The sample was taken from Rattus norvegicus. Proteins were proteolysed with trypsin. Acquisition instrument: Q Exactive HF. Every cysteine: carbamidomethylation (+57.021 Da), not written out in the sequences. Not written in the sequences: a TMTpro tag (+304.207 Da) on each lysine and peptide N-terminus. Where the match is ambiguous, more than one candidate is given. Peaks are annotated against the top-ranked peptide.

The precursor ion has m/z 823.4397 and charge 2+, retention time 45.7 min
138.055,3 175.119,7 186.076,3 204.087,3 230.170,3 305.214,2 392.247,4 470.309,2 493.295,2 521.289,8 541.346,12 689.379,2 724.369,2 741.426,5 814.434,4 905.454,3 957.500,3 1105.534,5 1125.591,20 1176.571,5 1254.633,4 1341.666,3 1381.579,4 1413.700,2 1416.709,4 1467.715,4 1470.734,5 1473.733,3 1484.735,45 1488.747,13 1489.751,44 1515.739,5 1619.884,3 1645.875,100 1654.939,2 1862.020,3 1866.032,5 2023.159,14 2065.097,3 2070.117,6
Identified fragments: 175.12 (y1+) | 470.31 (y4+) | 541.35 (y5+) | 741.43 (y7+) | 957.50 (y9+) | 1125.59 (y11+) | 1254.63 (y12+) | 392.25 (b1+) | 521.29 (b2+) | 689.38 (b4+) | 905.45 (b6+) | 1105.53 (b8+) | 1176.57 (b9+) | 493.30 (a2+) | 814.43 (p-H2O++) | 1645.88 (p+) | 305.21 (cleaved tag)
Call: SEPASEAEAPVVR
How sure: firm
Modified residues: only the fixed ones | Formula: C64[13C]7H117N17[15N]2O25 | Theoretical neutral mass: 1644.8644 Da | Share of listed intensity explained: 51% | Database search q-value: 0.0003 | Observed mass: 1644.865 Da